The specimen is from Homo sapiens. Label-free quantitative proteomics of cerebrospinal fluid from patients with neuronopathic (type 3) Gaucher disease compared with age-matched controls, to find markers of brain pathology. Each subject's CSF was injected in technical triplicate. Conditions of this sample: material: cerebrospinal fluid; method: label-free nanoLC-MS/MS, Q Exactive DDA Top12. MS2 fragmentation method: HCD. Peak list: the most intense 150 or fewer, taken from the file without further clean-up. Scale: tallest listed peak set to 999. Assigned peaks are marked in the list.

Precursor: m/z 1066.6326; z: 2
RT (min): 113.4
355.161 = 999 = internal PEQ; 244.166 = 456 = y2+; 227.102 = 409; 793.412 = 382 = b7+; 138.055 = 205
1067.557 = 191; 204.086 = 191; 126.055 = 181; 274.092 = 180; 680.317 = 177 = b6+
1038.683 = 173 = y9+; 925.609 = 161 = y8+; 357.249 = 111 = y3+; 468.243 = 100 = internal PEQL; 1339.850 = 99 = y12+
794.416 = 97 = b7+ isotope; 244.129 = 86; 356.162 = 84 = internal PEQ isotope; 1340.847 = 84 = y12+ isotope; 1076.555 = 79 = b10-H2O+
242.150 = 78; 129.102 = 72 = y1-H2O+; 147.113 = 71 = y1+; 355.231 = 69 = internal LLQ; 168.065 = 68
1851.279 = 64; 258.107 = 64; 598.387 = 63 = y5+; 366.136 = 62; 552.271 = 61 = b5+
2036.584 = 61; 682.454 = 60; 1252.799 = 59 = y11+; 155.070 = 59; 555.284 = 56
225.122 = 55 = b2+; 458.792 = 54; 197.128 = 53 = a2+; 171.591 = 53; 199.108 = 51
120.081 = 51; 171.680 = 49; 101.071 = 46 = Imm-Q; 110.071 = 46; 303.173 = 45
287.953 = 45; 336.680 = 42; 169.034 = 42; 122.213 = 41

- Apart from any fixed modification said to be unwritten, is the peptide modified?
  Yes, modified as follows: cyclisation to pyroglutamate on the N-terminus.

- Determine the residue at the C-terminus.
  K (lysine).

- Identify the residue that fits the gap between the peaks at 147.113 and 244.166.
  That is a gap of 97.053, so it matches proline (P) (residue mass 97.053).

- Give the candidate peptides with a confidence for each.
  {"[-17.0265]-QLTPEQLSTLLTLLQLLPK": "99%"}

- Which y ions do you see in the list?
  y1, y2, y3, y5, y8, y9, y11 and y12.